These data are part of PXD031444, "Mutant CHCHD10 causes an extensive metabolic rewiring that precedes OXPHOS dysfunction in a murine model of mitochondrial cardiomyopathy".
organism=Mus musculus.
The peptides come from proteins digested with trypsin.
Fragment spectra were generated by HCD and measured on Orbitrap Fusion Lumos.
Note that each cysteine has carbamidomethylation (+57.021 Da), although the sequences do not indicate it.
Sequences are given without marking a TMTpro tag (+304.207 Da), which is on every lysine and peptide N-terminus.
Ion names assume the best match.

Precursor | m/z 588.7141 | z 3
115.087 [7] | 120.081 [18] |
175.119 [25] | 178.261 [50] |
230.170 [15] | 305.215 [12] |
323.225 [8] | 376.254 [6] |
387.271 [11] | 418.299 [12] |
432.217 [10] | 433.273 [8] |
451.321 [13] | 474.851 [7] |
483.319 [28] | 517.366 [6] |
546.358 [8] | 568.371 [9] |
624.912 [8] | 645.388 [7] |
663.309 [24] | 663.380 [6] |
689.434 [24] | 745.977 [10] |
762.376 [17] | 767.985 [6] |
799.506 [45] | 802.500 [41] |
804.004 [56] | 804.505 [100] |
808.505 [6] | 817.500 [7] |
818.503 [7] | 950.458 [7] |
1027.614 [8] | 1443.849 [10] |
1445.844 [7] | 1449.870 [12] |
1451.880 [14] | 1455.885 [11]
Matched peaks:
y7: 799.506
b3 2+: 483.319
y1: 175.119
b7 2+: 689.434
tag ion: 305.215
y3: 387.271
b8 2+: 745.977
b5 2+: 568.371
y9: 1027.614
b6 2+: 624.912
Interpretation: KLDIGLELVR
Posterior probability: 99%
Chemical formula: C68[13C]14H144N16[15N]4O21
Error: +2.2 ppm
Explained intensity: 26%
Bond coverage: 7 of 9
Protein match: Tudor and KH domain-containing protein (Tdrkh, Q80VL1)
Residues: 479-488
Species: Mus musculus